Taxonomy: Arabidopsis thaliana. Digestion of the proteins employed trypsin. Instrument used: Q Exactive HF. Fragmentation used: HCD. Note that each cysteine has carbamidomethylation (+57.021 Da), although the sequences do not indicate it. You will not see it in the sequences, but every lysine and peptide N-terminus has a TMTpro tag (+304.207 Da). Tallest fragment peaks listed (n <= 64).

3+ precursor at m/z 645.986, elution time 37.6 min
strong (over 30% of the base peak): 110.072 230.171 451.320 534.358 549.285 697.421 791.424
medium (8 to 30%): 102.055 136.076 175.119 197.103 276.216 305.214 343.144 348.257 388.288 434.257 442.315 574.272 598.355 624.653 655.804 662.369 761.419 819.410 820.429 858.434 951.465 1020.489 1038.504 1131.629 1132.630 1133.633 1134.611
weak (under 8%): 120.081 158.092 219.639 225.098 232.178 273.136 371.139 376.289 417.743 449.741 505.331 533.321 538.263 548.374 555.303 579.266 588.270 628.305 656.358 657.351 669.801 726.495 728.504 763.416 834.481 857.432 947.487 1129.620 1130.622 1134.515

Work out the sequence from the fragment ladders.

Since the precursor at m/z 645.986 has charge 3+, its neutral mass is 1934.936 Da.

Here is the y series, read from the C-terminus and starting from water plus a proton (19.018):
y1 451.320: +432.302 = K(+304.21)
y2 598.355: +147.035 = M(+15.99)
y3 761.419: +163.064 = Y
From the final y ion to the whole peptide (MH+): 1174.52 = an unresolved gap

The b series goes from the N-terminus, and its starting value is a proton (1.007):
b1 434.257: +433.250 = E with the terminal +304.21
b2 549.285: +115.028 = D
b3 662.369: +113.084 = L/I

Given the precursor mass, the b ion at 662.369 and the y ion at 761.419 break bonds that are 513.16 apart: an unresolved gap

What the steps support is EDL[gap 513.16]YM[Oxidation]K; they leave the rest open. I and L are not distinguished.

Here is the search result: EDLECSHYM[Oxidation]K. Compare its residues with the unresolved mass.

- EC[Carbamidomethyl]SH: calculated 513.164, observed 513.16
Its calculated mass is 1934.936 Da, and the precursor gives 1934.936.

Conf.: confident
Marked peaks:
immonium E	102.055
immonium H	110.072
immonium Y	136.076
intact tag	305.214
y4-CH4SO^2	417.743
b1	434.257
y4^2	449.741
y1	451.320
y2-CH4SO	534.358
b2	549.285
b7-H2O^2	579.266
b7^2	588.270
y2	598.355
prec-CH4SO^3	624.653
b3	662.369
b8^2	669.801
y3-CH4SO	697.421
y3	761.419
y4-CH4SO	834.481